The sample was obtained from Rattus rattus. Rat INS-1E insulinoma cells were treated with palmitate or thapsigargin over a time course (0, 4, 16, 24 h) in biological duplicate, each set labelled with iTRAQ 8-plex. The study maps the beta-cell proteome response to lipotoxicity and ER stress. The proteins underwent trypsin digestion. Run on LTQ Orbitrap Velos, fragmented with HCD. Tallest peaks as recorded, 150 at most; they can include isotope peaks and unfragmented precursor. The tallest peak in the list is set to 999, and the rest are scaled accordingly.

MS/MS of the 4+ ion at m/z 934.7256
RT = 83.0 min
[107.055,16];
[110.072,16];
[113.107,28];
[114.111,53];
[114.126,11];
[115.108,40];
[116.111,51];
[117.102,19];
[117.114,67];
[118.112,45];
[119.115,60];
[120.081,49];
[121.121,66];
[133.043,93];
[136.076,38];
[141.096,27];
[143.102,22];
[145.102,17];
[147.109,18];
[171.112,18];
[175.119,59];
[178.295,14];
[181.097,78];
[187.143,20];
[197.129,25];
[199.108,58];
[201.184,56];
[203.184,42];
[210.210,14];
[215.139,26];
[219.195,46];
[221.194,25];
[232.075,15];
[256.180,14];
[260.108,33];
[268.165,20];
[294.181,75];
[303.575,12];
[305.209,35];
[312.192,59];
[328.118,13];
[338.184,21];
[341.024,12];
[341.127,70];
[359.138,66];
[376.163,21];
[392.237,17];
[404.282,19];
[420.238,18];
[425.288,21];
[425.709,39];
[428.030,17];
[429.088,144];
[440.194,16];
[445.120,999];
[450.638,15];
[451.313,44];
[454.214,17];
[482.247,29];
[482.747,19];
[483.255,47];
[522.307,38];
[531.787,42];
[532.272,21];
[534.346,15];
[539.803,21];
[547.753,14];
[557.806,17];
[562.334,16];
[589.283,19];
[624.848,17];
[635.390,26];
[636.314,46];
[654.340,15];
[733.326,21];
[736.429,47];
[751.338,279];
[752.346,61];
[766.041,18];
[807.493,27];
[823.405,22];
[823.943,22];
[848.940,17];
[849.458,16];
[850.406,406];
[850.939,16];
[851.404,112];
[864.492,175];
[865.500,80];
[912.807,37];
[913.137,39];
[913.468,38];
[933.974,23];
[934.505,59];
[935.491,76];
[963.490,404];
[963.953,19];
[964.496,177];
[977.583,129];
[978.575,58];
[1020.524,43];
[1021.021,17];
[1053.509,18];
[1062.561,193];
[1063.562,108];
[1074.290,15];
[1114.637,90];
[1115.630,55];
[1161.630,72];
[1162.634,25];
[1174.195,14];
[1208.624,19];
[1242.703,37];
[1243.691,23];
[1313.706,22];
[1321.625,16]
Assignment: [iTRAQ8plex]-SEDDVLVVC[Carbamidomethyl]PTILTEDGM[Oxidation]QAQHLGATLALYR
ID confidence: near certain, 99%
Other candidates: none
Mods: an iTRAQ 8-plex tag on the N-terminus, carbamidomethylation on C9 and oxidation on M18
Calculated mass: 3734.8802 Da
Precursor error: -1.9 ppm
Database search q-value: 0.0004
Source protein: ATP-dependent RNA helicase DHX29 (Dhx29, D3ZHW0)
Location: 415-445
Assignments: 110.07: immonium H, 113.11: tag reporter, 114.11: tag reporter, 115.11: tag reporter, 116.11: tag reporter, 117.10: tag reporter, 117.11: tag reporter, 118.11: tag reporter, 119.12: tag reporter, 121.12: tag reporter, 133.04: immonium C(cam), 136.08: immonium Y, 171.11: LG internal, 175.12: y1, 181.10: PT-H2O internal, 187.14: TI-CO internal, 197.13: TI-H2O internal, 199.11: PT internal, 215.14: TI internal, 260.11: VC[Carbamidomethyl] internal, 294.18: PTI-H2O internal, 305.21: whole tag, 312.19: PTI internal, 338.18: y2, 341.13: C[Carbamidomethyl]PT-H2O internal, 359.14: C[Carbamidomethyl]PT internal, 392.24: b1, 522.31: y4, 557.81: y10++, 635.39: y5, 636.31: b3, 733.33: b4-H2O, 736.43: y6, 751.34: b4, 752.35: b4 isotope, 807.49: y7, 823.41: y15++, 850.41: b5, 851.40: b5 isotope, 864.49: y8, 865.50: y8 isotope, 935.49: a6, 963.49: b6, 964.50: b6 isotope, 977.58: y9, 978.58: y9 isotope, 1062.56: b7, 1063.56: b7 isotope, 1114.64: y10, 1115.63: y10 isotope, 1161.63: b8, 1162.63: b8 isotope, 1242.70: y11, 1243.69: y11 isotope, 1313.71: y12, 1321.63: b9